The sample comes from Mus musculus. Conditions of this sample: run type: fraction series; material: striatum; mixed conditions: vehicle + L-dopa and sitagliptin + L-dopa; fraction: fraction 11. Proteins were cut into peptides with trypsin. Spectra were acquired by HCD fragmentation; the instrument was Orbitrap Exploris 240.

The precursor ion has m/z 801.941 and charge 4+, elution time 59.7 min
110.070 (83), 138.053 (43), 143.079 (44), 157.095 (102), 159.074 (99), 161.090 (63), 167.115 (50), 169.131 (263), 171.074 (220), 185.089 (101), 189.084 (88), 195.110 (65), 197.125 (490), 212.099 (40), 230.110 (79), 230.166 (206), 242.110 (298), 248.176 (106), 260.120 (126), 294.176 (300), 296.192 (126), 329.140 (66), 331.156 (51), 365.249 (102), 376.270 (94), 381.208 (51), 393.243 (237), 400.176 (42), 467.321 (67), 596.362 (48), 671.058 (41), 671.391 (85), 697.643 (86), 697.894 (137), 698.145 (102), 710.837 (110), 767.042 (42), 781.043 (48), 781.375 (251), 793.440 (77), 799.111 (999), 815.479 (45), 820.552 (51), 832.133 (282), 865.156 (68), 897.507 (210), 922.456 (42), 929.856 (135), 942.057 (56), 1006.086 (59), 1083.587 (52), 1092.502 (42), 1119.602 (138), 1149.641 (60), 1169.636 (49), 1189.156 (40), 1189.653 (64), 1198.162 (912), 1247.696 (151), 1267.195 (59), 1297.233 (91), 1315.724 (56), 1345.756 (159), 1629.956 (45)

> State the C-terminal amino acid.
Lysine (K).

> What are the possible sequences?
- TSAASPPVVPSAEQPRPIVEEELSK(tmt)K(tmt) (high)

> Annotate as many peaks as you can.
int(AA) = 143.079 | int(SP-CO) = 157.095 | int(SA) = 159.074 | a2 = 161.090 | int(PP-CO) = 167.115 | int(PV-CO) = 169.131 | b2-H2O = 171.074 | int(SP) = 185.089 | b2 = 189.084 | int(PP) = 195.110 | int(PV) = 197.125 | int(SAA-H2O) = 212.099 | int(SAA) = 230.110 | whole tag = 230.166 | b3-H2O = 242.110 | b3 = 260.120 | int(PPV) = 294.176 | int(PVV) = 296.192 | int(AEQ) = 329.140 | b4 = 331.156 | y1 = 376.270 | int(SPPV) = 381.208 | int(PPVV) = 393.243 | b5-H2O = 400.176 | y4^2 = 467.321 | y6^2 = 596.362 | y13^3 = 671.058 | y13^3+i = 671.391 | y17^3 = 799.111 | y10^2 = 815.479 | y3 = 820.552 | y18^3 = 832.133 | y19^3 = 865.156 | y20^3 = 897.507 | y21^3 = 929.856 | y12^2 = 942.057 | y13^2 = 1006.086 | y16^2 = 1149.641 | y17-H2O^2 = 1189.156 | y17-NH3^2 = 1189.653 | y17^2 = 1198.162 | y18^2 = 1247.696 | y19^2 = 1297.233 | y20^2 = 1345.756 | y10 = 1629.956

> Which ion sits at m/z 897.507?
m/z 897.507 is labelled y20^3, which refers to the last 20 residues (PVVPSAEQPRPIVEEELSKK), charge 3+.

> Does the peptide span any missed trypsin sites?
1, on the C-terminal side of K25.

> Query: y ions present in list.
y1, y3, y4, y6, y10, y12, y13, y16, y17, y18, y19, y20 and y21.